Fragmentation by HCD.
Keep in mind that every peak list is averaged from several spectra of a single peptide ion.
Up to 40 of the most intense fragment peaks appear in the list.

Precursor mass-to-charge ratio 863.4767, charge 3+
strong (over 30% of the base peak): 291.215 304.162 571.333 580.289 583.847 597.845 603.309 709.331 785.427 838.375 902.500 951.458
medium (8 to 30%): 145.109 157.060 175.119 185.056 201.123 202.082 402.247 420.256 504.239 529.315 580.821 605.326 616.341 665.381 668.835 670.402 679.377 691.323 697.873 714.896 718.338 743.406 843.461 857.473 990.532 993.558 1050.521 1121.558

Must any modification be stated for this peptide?
Yes, namely an iTRAQ 4-plex tag on the N-terminus, an iTRAQ 4-plex tag on K7 and an iTRAQ 4-plex tag on K13.

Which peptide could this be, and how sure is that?
(itraq4)-LQGQVDK(itraq4)HYAGLK(itraq4)DVAEER, near certain

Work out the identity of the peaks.
* 175.119 = y1+
* 304.162 = y2+
* 504.239 = y4+
* 603.309 = y5+
* 718.338 = y6+
* 990.532 = y7+
* 580.821 = y9++
* 616.341 = y10++
* 697.873 = y11++
* 902.500 = y13++
* 571.333 = b4+
* 670.402 = b5+
* 785.427 = b6+
* 529.315 = b7++
* 597.845 = b8++
* 679.377 = b9++
* 714.896 = b10++
* 743.406 = b11++
* 993.558 = b14++
* 857.473 = precursor-H2O+++
* 145.109 = whole tag

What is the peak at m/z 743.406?
m/z 743.406 is identified as b11++, representing the first 11 residues (LQGQVDKHYAG), charge 2+.